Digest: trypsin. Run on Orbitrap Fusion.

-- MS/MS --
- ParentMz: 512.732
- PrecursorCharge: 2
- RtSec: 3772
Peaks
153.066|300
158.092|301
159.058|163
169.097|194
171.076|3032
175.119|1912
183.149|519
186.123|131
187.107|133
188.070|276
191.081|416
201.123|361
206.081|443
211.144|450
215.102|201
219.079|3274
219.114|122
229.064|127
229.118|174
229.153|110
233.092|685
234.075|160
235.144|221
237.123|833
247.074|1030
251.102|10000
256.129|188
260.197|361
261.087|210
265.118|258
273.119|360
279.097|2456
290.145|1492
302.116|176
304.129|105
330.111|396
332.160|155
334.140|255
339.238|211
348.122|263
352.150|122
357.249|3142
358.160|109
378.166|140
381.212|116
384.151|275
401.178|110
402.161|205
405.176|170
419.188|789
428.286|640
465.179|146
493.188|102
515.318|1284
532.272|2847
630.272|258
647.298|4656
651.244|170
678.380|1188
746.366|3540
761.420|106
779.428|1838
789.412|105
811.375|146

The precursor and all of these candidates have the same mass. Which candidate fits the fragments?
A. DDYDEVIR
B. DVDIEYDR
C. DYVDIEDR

Best fit: C
Ion matches (b and y): 1 for A, 3 for B and 9 for C.

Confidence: 0.99
Explained peaks: y(1)-NH3 158.092, y(1) 175.119, internal VD-CO 187.107, internal DI-CO 201.123, internal VD 215.102, internal DI 229.118, a(2) 251.102, b(2)-H2O 261.087, y(2)-NH3 273.119, b(2) 279.097, y(2) 290.145, internal DIE 358.160, b(3) 378.166, y(3)-H2O 401.178, y(3)-NH3 402.161, y(3) 419.188, b(4) 493.188, y(4) 532.272, y(5)-NH3 630.272, y(5) 647.298, y(6) 746.366
Further peaks fit a co-eluting peptide: DMTYSAPLK (2+, m/z 513.25): b(2) 247.074, y(2) 260.197, b(3) 348.122, y(3) 357.249, y(4) 428.286, y(5) 515.318, y(6) 678.380, y(7) 779.428